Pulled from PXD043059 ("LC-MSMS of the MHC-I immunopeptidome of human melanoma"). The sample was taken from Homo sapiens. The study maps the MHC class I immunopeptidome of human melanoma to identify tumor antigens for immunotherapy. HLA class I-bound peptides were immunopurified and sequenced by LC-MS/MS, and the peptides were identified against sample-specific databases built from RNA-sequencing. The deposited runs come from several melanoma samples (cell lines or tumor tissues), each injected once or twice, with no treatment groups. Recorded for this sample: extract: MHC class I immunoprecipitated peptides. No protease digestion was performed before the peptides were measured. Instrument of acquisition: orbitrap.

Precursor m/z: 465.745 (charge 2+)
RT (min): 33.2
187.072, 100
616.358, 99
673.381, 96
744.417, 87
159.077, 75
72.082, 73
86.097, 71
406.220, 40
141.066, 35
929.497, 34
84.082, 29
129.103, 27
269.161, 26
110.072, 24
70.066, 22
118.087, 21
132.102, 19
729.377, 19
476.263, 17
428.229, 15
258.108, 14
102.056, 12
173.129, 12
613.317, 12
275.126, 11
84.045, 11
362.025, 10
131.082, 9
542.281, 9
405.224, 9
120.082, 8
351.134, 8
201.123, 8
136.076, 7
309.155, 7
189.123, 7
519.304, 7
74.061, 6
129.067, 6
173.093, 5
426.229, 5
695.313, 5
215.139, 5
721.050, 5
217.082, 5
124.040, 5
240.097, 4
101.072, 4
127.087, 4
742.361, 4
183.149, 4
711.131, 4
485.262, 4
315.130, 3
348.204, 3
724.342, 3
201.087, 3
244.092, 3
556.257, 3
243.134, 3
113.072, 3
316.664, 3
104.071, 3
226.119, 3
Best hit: GEAGPIHHL
P(correct): 99%
PTMs: none
Molecular formula: C41H63N13O12
Calculated mass: 929.4719 Da
Bonds covered: 7 of 8
Protein: AMP deaminase 2 (AMPD2, Q01433)
Position in protein: 635-643
Protein's organism: Homo sapiens
Measured neutral mass: 929.475 Da
Fragment assignments: P immonium at 70.07; E-H2O immonium at 84.05; L/I immonium at 86.10; internal-AG-CO at 101.07; E immonium at 102.06; H immonium at 110.07; internal-AG at 129.07; y1 at 132.10; a2 at 159.08; internal-EA-CO at 173.09; b2 at 187.07; internal-EA at 201.09; internal-AGP at 226.12; b3-H2O at 240.10; b3 at 258.11; y2 at 269.16; internal-HH at 275.13; b4 at 315.13; internal-PIH at 348.20; internal-GPIH at 405.22; y3 at 406.22; y8-H2O++ at 428.23; internal-PIHH at 485.26; y4 at 519.30; y5 at 616.36; y6 at 673.38; y7 at 744.42